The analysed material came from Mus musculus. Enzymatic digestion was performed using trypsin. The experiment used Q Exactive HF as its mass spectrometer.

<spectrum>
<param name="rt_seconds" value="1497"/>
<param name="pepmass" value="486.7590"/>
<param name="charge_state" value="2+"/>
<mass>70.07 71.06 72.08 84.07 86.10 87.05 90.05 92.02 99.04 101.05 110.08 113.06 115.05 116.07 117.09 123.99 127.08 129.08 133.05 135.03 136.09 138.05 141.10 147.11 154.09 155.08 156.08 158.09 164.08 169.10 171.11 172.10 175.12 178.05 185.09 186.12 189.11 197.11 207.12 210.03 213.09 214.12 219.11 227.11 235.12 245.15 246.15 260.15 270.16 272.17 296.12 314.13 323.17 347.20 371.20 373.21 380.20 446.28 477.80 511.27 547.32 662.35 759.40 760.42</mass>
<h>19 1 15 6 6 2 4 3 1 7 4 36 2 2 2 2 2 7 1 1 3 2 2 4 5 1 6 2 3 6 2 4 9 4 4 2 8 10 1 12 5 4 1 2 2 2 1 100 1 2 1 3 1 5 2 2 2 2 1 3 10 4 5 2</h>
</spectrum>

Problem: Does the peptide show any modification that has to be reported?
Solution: No modification to report.

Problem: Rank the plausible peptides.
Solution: VNPDTVTAR, firm, 99%

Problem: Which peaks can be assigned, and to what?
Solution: 70.07 [Imm-P] | 72.08 [Imm-V] | 547.32 [y5] | 175.12 [y1] | 759.40 [y7] | 347.20 [y3] | 214.12 [b2] | 662.35 [y6] | 314.13 [internal PDT] | 380.20 [y7++] | 373.21 [internal TVTA] | 446.28 [y4] | 158.09 [y1-NH3] | 371.20 [y7-H2O++] | 296.12 [internal PDT-H2O]

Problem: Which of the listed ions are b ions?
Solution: b2.

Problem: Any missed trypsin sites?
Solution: No, none.

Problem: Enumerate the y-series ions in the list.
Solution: y1, y3, y4, y5, y6 and y7.

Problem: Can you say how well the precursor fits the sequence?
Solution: Error -0.2 ppm vs. calculated m/z 486.7591.